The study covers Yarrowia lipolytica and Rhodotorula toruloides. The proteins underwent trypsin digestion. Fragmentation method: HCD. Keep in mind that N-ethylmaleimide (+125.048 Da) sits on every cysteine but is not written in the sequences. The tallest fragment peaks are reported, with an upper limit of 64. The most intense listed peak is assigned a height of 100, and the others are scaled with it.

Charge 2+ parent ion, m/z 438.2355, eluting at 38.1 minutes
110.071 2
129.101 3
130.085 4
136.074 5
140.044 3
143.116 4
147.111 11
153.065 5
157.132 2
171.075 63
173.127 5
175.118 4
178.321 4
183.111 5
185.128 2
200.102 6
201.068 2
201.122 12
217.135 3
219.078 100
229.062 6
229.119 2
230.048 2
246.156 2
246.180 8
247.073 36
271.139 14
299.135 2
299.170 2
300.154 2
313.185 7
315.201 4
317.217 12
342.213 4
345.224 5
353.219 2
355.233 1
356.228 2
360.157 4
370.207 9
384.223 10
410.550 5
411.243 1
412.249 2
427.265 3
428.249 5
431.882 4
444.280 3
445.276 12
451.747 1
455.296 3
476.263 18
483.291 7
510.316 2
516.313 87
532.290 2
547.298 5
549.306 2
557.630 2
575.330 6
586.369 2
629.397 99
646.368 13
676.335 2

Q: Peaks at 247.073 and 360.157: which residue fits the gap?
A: They sit 113.084 apart, and that matches leucine or isoleucine (L/I) (residue mass 113.084).

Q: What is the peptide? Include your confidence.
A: DMIAQAVK
Probability: 99%

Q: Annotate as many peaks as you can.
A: 147.111 (y1 +K), 246.180 (y2 +V), 317.217 (y3 +A), 445.276 (y4 +Q), 516.313 (y5 +A), 629.397 (y6 +I), 315.201 (y6++), 247.073 (b2 +DM), 360.157 (b3 +I), 129.101 (y1-H2O), 130.085 (y1-NH3), 427.265 (y4-H2O), 428.249 (y4-NH3), 229.062 (b2-H2O), 219.078 (a2), 157.132 (int. IA-CO), 185.128 (int. IA), 200.102 (int. AQ), 271.139 (int. AQA), 299.170 (int. QAV), 313.185 (int. IAQ), 370.207 (int. AQAV), 384.223 (int. IAQA)

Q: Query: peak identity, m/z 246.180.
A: The m/z 246.180 peak is y2, meaning the last 2 residues (VK), charge 1+.

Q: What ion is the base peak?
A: The m/z 219.078 peak is a2, meaning the first 2 residues (DM), charge 1+, minus CO.